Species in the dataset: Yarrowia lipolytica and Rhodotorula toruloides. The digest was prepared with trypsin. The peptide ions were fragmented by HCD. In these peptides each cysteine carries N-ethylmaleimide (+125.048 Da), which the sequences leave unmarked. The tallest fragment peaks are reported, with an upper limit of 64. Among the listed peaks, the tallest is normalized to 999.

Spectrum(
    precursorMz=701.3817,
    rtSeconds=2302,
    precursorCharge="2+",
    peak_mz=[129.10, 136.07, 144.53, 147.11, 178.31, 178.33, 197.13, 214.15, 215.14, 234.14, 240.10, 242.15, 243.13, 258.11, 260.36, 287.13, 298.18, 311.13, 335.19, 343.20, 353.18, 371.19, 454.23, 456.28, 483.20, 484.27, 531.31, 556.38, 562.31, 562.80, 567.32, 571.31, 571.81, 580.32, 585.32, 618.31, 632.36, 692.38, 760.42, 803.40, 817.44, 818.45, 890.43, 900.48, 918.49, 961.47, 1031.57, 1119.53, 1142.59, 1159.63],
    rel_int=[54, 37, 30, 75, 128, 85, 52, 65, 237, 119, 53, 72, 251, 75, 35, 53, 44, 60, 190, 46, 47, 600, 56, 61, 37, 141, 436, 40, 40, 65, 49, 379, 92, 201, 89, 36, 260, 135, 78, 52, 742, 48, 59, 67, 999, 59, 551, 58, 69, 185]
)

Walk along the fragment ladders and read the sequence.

A neutral mass of 1400.749 Da follows from the precursor at m/z 701.3817 with charge 2+.

y fragments, read from the C-terminus, starting with one water and one proton (19.018):
y1 147.11: +128.09 = K
y2 234.14: +87.03 = S
y3 335.19: +101.05 = T
y5 531.31: +196.12 = a gap that could be P + V
y6 632.36: +101.05 = T
y7 760.42: +128.06 = Q
y8 817.44: +57.02 = G
y9 918.49: +101.05 = T
y10 1031.57: +113.08 = L/I
y11 1159.63: +128.06 = Q
Step from the last y ion to MH+: 242.13 = a gap that could be E + L/I, or K + N

From a start of one proton (1.007), the b ions read from the N-terminal end:
b2 243.13: +242.12 = a gap that could be E + L/I, or K + N
b3 371.19: +128.06 = Q
b4 484.27: +113.08 = L/I
b5 585.32: +101.05 = T

That gives <242.12>QLTGQT<196.12>TSK; these steps do not settle the rest. I and L are not distinguished.

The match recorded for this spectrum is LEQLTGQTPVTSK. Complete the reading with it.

- LE: calculated 242.127, observed 242.12
- PV: calculated 196.121, observed 196.12
Peptide mass: 1400.751 Da (calculated).

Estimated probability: 0.99
Fragment assignments:
129.10	y1-H2O
147.11	y1
197.13	int(PV)
214.15	int(QL-CO)
215.14	a2
234.14	y2
240.10	int(EQ-H2O)
242.15	int(QL)
243.13	b2
258.11	int(EQ)
287.13	int(TGQ)
298.18	int(TPV)
335.19	y3
343.20	a3
353.18	b3-H2O
371.19	b3
456.28	a4
484.27	b4
531.31	y5
567.32	b5-H2O
571.31	y11-H2O²⁺
571.81	y11-NH3²⁺
580.32	y11²⁺
585.32	b5
632.36	y6
692.38	precursor-H2O²⁺
760.42	y7
817.44	y8
900.48	y9-H2O
918.49	y9
1031.57	y10
1142.59	y11-NH3
1159.63	y11